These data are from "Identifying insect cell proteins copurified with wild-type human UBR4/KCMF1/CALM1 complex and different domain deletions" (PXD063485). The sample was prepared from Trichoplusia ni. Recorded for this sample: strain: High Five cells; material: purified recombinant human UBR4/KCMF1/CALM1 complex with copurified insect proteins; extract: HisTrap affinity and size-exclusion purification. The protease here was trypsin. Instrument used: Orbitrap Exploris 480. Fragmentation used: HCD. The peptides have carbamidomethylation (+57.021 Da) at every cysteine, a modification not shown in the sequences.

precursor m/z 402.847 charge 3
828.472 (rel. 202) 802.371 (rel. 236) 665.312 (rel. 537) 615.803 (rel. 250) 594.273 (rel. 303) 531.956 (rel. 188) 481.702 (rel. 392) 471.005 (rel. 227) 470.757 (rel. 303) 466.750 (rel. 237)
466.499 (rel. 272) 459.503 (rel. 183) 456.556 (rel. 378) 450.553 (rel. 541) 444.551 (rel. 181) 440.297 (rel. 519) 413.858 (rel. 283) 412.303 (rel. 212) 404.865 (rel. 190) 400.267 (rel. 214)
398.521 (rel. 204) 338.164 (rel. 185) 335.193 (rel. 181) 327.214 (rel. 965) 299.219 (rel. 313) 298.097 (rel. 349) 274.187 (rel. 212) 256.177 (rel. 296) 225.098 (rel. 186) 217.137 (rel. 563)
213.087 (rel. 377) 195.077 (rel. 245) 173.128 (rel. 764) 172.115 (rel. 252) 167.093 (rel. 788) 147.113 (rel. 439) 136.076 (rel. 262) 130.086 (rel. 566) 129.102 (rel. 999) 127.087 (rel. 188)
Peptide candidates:
* MICHASGDTSK, high
Elemental formula: C47H79N15O18S2 | Monoisotopic mass: 1205.5169 Da | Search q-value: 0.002 | Protein match: GATOR complex protein DEPDC5 isoform X1 (LOC113504386, A0A7E5WNV1) | Observed mass: 1205.519 Da | Order not fixed by the main ion series: M1-I2, S6-D8, T9-S10
Peak assignments:
147.11,y1+
335.19,y3+
594.27,y6+
665.31,y7+
802.37,y8+
481.70,y9++
129.10,y1-H2O+
130.09,y1-NH3+
217.14,a2+